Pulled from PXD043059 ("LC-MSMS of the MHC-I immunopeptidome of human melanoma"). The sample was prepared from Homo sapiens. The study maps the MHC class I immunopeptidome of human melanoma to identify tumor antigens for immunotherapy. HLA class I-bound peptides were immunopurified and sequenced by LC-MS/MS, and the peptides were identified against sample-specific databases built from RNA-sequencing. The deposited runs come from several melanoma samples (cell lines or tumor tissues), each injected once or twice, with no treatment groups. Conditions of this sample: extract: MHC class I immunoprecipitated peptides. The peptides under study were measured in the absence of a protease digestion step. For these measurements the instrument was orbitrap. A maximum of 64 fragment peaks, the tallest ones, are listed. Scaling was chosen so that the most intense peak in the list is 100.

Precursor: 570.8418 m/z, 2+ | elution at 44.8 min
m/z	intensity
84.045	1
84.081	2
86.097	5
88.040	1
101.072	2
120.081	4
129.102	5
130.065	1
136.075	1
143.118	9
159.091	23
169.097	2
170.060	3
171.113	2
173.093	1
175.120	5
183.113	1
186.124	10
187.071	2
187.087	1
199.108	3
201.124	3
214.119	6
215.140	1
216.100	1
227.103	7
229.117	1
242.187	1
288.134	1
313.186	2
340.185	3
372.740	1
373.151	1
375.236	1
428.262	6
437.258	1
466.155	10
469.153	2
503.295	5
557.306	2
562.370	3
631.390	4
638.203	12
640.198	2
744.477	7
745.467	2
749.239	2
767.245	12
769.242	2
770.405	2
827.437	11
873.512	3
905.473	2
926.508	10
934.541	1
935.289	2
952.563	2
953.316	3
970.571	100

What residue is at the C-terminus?
R (arginine).

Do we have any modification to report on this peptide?
No.

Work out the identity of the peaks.
y_1 +R: 175.120
y_3 +IS: 375.236
y_4 +Q: 503.295
y_5 +K: 631.390
y_6 +L: 744.477
y_6^2+: 372.740
y_7 +E: 873.512
y_7^2+: 437.258
y_8 +P: 970.571
b_2 +AV: 171.113
y_7-H2O^2+: 428.262
y_8-H2O: 952.563
a_2: 143.118
internal-IS-H2O: 183.113
internal-PE-CO: 199.108
internal-IS: 201.124
internal-PE: 227.103
internal-LK: 242.187
internal-PEL: 340.185
immonium E-H2O: 84.045
immonium K-NH3: 84.081
immonium L/I: 86.097
immonium Q: 101.072

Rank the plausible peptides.
* AVPELKQISR [99%]

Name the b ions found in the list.
b2.

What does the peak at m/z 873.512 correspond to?
Peak m/z 873.512 -> y_7: the last 7 residues (ELKQISR), charge 1+.